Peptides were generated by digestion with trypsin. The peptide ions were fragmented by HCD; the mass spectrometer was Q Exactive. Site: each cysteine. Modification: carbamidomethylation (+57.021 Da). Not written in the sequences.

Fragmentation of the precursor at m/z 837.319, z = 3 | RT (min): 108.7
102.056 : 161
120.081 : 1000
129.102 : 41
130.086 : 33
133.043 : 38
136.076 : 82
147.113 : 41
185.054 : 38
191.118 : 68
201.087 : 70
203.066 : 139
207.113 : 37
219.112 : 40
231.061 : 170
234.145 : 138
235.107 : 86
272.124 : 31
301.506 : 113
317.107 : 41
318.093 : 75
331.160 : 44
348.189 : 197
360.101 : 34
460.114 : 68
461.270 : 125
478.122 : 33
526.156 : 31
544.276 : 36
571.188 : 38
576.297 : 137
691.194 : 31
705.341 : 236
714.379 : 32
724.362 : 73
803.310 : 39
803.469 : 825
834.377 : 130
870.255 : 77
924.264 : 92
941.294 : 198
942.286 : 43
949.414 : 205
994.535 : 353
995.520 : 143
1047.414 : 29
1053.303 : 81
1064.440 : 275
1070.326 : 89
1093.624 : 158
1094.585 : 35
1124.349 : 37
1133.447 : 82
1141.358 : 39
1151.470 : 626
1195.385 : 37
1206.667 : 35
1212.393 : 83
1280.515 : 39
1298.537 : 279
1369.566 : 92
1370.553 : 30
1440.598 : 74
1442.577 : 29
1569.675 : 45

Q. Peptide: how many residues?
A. Number of residues: 22.

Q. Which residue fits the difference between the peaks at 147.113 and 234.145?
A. A residue mass of 87.032, that of serine (S), matches the observed gap of 87.032.

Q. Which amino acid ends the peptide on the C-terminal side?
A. Lysine [K].

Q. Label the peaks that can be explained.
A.
mz,ion
102.056,immonium E
120.081,immonium F
129.102,y(1)-H2O
130.086,y(1)-NH3
133.043,immonium C(cam)
136.076,immonium Y
147.113,y(1)
191.118,int. AF-CO
201.087,int. AE
203.066,a(2)
207.113,int. FS-CO
219.112,int. AF
231.061,b(2)
234.145,y(2)
235.107,int. FS
272.124,int. AEA
318.093,b(3)
331.160,y(3)-NH3
348.189,y(3)
360.101,int. DDE
460.114,b(4)-H2O
461.270,y(4)
478.122,b(4)
526.156,int. DSCY
576.297,y(5)
705.341,y(6)
834.377,y(7)
870.255,b(7)
924.264,b(8)-NH3
941.294,b(8)
949.414,y(8)
1047.414,y(9)-NH3
1053.303,b(9)-NH3
1064.440,y(9)
1070.326,b(9)
1124.349,b(10)-NH3
1133.447,y(10)-H2O
1141.358,b(10)
1151.470,y(10)
1195.385,b(11)-NH3
1212.393,b(11)
1280.515,y(11)-H2O
1298.537,y(11)
1369.566,y(12)
1440.598,y(13)
1569.675,y(14)

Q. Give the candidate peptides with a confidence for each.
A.
  DDSCYDNAEAAFSDDEEDLNSK | high, 99%

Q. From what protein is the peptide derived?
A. Integrator complex subunit 3 (INTS3, A0A8V1AI04, Gallus gallus), residues 543 to 564.

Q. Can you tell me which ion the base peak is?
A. Identity of m/z 120.081: immonium F - the immonium ion of phenylalanine.

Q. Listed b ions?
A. b2, b3, b4, b7, b8, b9, b10 and b11.

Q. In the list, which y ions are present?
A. y1, y2, y3, y4, y5, y6, y7, y8, y9, y10, y11, y12, y13 and y14.